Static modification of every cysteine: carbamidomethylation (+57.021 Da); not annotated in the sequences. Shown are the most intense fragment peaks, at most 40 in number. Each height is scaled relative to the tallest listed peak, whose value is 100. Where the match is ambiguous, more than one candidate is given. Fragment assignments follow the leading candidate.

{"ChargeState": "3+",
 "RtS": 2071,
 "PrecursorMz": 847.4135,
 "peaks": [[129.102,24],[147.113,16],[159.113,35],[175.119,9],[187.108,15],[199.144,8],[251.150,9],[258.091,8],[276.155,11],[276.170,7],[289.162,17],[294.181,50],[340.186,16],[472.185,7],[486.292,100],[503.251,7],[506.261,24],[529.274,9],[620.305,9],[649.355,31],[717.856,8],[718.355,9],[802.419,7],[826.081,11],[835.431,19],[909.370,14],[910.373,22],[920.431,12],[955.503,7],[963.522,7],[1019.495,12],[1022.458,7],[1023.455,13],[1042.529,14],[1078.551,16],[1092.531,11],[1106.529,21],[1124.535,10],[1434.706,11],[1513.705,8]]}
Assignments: 129.102: y1-H2O, 147.113: y1, 159.113: a2, 187.108: b2, 258.091: int. PC, 276.170: y2-H2O, 294.181: y2, 472.185: int. PCVD, 506.261: y4, 529.274: b5, 620.305: y5, 717.856: y12^2+, 718.355: y12^2+ 13C, 826.081: p-CH4SO^3+, 835.431: y7, 920.431: b8, 955.503: b9-CH4SO, 963.522: y8, 1019.495: b9, 1042.529: b10-CH4SO, 1078.551: y9, 1106.529: b10, 1434.706: y12, 1513.705: b14-CH4SO
Possible sequences: {"SVEGRPM(+15.99)FVSPCVDKSKNPDFK": "very strong"}
Modifications: oxidation on M7 | Calculated mass: 2539.2199 Da | Mass error: -0.5 ppm | Backbone bonds with an ion: 12 of 21

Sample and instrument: The sample was sourced from Homo sapiens. Recorded for this sample: clinical group: histologically normal; time: fetal; material: ovary; extract: basic reversed-phase peptide fractionation; method: basic reversed-phase fractionation, LTQ Orbitrap Elite; fraction: 09. Digestion enzyme: trypsin. The peptide ions were fragmented by HCD.